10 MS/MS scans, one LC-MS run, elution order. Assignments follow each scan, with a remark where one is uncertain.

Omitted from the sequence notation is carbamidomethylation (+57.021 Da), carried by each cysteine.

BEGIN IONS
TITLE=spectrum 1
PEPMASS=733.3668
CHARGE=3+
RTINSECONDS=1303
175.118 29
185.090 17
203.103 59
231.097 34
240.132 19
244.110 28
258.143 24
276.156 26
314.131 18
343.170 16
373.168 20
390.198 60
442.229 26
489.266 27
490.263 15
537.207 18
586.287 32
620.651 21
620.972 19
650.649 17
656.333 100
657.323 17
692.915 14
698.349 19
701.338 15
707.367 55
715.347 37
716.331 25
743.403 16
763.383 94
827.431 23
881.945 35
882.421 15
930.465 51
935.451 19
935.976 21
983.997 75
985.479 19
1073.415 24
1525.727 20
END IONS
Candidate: TEPSEKPPSEEDKQNVINR with an M+1 precursor
Est. probability: 0.90
Taxon: Nasonia vitripennis
Precursor neutral mass: 2197.079 Da (M+1 peak)
Identified fragments:
656.333 → y17^3
763.383 → y13^2
983.997 → y17^2
203.103 → a2
231.097 → b2
175.118 → y1
442.229 → internal PSEK
827.431 → y14^2
373.168 → internal EDK
314.131 → internal EPS
657.323 → y11-H2O^2
743.403 → y6

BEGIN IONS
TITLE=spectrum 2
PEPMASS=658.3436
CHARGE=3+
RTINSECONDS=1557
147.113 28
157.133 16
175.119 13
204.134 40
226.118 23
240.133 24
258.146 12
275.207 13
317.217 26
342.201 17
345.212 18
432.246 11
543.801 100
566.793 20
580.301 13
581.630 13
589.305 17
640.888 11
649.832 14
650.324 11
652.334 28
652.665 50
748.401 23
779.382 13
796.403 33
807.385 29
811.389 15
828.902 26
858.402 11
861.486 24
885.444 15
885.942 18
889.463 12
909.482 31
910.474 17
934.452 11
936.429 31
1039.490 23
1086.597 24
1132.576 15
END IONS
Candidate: no confident match
Precursor neutral mass: 1972.009 Da

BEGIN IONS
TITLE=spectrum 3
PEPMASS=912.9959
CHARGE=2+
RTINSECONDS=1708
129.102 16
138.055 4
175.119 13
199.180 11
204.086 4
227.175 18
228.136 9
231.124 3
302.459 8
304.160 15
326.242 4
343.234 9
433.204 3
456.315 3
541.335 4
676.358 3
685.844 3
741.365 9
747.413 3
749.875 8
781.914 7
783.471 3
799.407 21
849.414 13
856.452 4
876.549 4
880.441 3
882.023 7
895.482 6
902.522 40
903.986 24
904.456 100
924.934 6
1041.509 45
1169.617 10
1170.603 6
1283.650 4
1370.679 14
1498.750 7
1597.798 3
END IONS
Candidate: IIVQSNKHPQFVEER with an M+1 precursor
Est. probability: 0.99
Precursor neutral mass: 1823.977 Da (M+1 peak)
Identified fragments:
904.456 → y7
1041.509 → y8
902.522 → b8-H2O
903.986 → precursor-NH3^2
799.407 → y13^2
227.175 → b2
304.160 → y2
1370.679 → y11
175.119 → y1
199.180 → a2
1169.617 → y9
741.365 → y12-NH3^2
228.136 → internal VQ
749.875 → y12^2
1498.750 → y12
1283.650 → y10
541.335 → b5
326.242 → b3
783.471 → b7
685.844 → y11^2
1597.798 → y13
433.204 → y3

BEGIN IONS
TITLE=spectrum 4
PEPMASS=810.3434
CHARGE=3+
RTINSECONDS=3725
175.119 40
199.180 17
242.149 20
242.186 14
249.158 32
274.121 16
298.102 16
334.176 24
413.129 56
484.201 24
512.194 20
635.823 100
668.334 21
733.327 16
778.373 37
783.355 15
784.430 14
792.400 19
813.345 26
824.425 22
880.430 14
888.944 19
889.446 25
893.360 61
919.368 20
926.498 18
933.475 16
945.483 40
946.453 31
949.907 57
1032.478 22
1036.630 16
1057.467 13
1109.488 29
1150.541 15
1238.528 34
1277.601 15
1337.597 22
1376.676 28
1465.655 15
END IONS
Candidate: EGEDVLCCGAVEYYDKSYDR with an M+1 precursor
Est. probability: 0.99
Precursor neutral mass: 2428.008 Da (M+1 peak)
Identified fragments:
893.360 → y14^2
949.907 → y15^2
413.129 → b4-H2O
175.119 → y1
1238.528 → y9
1109.488 → y8
813.345 → y13^2
1337.597 → y10
668.334 → y5
512.194 → b5-H2O
298.102 → b3-H2O
274.121 → internal LC
733.327 → y12^2
783.355 → y6
1465.655 → y12

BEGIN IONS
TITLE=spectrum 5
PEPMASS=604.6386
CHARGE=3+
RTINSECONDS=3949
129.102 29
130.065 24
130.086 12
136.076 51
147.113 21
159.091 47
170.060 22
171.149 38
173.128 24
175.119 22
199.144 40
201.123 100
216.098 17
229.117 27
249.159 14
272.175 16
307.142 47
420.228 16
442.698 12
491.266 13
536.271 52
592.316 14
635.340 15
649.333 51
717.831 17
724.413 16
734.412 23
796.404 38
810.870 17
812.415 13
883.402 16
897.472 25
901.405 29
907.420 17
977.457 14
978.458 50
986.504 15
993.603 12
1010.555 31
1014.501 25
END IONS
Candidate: WLDRNESLFGTAICK with an M+2 precursor
Est. probability: 0.99
Taxon: Nasonia vitripennis
Precursor neutral mass: 1810.894 Da (M+2 peak)
Identified fragments:
649.333 → y6
307.142 → y2
159.091 → W immonium
796.404 → y7
901.405 → b7
129.102 → y1-H2O
1014.501 → b8
147.113 → y1
883.402 → b7-H2O
272.175 → a2
420.228 → y3
986.504 → a8
592.316 → y5
812.415 → y14^2
491.266 → y4
442.698 → b7-NH3^2
130.086 → y1-NH3

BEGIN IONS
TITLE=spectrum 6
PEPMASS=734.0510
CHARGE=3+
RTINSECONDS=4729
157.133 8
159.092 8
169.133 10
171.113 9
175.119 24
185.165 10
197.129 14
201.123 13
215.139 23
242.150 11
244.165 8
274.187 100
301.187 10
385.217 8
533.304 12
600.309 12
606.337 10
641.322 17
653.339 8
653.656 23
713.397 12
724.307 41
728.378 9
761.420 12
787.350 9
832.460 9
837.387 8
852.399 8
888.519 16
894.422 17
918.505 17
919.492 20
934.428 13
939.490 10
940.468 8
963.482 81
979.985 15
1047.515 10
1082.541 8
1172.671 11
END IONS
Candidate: RLDRPGFYFEPTIFADVR with an M+1 precursor
Est. probability: 0.60
Also possible: another sequence or form 0.40
Precursor neutral mass: 2199.131 Da (M+1 peak)
Identified fragments:
274.187 → y2
963.482 → b16^2
175.119 → y1
641.322 → b10^2
918.505 → y8
385.217 → b3

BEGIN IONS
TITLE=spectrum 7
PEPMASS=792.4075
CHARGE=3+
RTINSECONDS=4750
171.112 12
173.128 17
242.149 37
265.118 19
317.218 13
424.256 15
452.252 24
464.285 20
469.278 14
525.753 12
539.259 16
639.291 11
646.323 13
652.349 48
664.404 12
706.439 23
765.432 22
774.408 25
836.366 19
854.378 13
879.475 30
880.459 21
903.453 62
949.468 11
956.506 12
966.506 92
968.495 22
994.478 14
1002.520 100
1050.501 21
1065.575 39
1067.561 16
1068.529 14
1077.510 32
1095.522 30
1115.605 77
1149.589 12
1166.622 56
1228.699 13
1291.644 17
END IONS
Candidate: LQPHEFQGGTITVSNLGMFGIK with an M+1 precursor
Est. probability: 0.99
Taxon: Nasonia vitripennis
Precursor neutral mass: 2374.201 Da (M+1 peak)
Identified fragments:
966.506 → y9
1166.622 → y11
652.349 → y6
1065.575 → y10
242.149 → b2
1077.510 → b10-H2O
1095.522 → b10
879.475 → y8
765.432 → y7
464.285 → y4
1291.644 → b12-H2O
539.259 → b10-H2O^2
994.478 → b9
317.218 → y3
646.323 → b12-H2O^2
171.112 → internal LG
1149.589 → y11-NH3
639.291 → internal PHEFQ

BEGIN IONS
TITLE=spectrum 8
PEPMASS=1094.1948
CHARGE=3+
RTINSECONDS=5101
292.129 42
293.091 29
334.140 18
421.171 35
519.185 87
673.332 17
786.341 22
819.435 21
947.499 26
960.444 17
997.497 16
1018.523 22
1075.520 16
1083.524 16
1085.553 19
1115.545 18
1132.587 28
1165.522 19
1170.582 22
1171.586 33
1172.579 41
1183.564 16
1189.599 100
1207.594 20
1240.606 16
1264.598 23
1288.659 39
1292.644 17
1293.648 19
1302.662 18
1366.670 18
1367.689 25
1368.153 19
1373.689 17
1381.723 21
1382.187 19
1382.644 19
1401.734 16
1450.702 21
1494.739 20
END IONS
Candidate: YQELYASFLGDPTDKTPAVHLFGPLPENC with an M+1 precursor
Est. probability: 0.90
Taxon: Nasonia vitripennis
Precursor neutral mass: 3279.563 Da (M+1 peak)
Identified fragments:
519.185 → y4
292.129 → b2
1172.579 → b10
421.171 → b3
293.091 → y2
1264.598 → y11-H2O
786.341 → y7
1450.702 → y13
1494.739 → y27^2
1115.545 → b9
1373.689 → y25^2
1183.564 → y10

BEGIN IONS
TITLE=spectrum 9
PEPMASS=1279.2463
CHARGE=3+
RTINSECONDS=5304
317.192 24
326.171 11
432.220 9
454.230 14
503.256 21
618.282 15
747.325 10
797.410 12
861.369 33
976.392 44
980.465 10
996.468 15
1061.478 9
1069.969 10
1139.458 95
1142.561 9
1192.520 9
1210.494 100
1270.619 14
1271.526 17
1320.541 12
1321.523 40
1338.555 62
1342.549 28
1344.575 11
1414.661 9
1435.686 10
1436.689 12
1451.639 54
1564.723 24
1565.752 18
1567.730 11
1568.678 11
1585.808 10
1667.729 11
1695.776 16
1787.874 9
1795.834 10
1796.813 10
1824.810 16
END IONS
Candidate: AFKEWGNYCDAPEVQTLEMLLQAYDNEDADAAR with an M+2 precursor
Est. probability: 0.98
Taxon: Nasonia vitripennis
Precursor neutral mass: 3834.717 Da (M+2 peak)
Identified fragments:
1210.494 → y11
1139.458 → y10
1338.555 → y12
1451.639 → y13
976.392 → y9
1321.523 → y12-NH3
861.369 → y8
1342.549 → b11
1564.723 → y14
317.192 → y3
503.256 → y5
1271.526 → b10
1695.776 → y15
1824.810 → y16
618.282 → y6
454.230 → internal PEVQ
1320.541 → y12-H2O
1667.729 → b14
326.171 → internal PEV
1069.969 → b18^2
747.325 → y7
432.220 → y4

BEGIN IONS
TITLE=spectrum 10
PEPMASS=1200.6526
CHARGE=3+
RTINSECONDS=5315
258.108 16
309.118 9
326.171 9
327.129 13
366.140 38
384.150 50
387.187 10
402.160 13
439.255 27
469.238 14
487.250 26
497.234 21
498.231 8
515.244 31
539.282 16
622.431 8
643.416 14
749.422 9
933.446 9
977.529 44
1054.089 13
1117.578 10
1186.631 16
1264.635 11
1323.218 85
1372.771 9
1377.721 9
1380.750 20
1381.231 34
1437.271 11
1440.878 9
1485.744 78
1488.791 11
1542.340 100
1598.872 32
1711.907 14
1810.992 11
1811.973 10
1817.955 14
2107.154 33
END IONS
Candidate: EQSGLPLIDPNVIDPAKVILPSDEELGDREIII with an M+2 precursor
Est. probability: 0.90
Taxon: Nasonia vitripennis
Precursor neutral mass: 3598.936 Da (M+2 peak)
Identified fragments:
1542.340 → y28^2
1323.218 → y24^2
1485.744 → y13
384.150 → b4-H2O
2107.154 → y19
1598.872 → y29^2
515.244 → b5
439.255 → internal PLID
487.250 → a5
497.234 → b5-H2O
1380.750 → y25^2
258.108 → b2
539.282 → internal PNVID
1186.631 → y10
1711.907 → y15
643.416 → y5
1054.089 → y19^2
327.129 → b3-H2O
402.160 → b4
1437.271 → y26^2
1810.992 → y16
326.171 → internal IDP
622.431 → internal PAKVIL

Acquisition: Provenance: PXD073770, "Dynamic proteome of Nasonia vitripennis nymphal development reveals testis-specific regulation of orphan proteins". Sample origin: Nasonia vitripennis. Cleaved with trypsin. The instrument was Q Exactive HF.